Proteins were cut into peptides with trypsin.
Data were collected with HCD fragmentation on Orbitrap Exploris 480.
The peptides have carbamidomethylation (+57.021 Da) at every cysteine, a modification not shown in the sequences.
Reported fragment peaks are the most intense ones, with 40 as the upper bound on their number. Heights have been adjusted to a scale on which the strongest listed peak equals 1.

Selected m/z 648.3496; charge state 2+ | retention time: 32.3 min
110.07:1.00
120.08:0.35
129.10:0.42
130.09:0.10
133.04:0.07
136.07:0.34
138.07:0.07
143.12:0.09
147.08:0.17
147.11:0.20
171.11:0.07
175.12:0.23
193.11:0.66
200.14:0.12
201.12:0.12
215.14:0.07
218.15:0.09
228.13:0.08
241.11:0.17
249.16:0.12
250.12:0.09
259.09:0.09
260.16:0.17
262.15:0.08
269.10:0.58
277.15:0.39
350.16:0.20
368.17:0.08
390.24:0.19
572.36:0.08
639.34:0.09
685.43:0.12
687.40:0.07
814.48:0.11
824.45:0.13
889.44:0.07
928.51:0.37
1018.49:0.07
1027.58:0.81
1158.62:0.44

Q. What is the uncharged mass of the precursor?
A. 1294.685 Da, obtained as 2 × (m/z − 1.00728).

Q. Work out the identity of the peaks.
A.
110.07 imm. H
143.12 VA-CO internal
171.11 VA internal
175.12 y1
200.14 NL-CO internal
228.13 NL internal
241.11 a2
269.10 b2
350.16 b3-H2O
368.17 b3
639.34 prec-H2O²⁺
685.43 y6
814.48 y7
928.51 y8
1027.58 y9
1158.62 y10

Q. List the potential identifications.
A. {"HMVNELVANLR": "99%"}

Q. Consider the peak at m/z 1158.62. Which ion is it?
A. The peak at m/z 1158.62 comes from y10, that is, the last 10 residues (MVNELVANLR), charge 1+.

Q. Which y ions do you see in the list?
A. y1, y6, y7, y8, y9 and y10.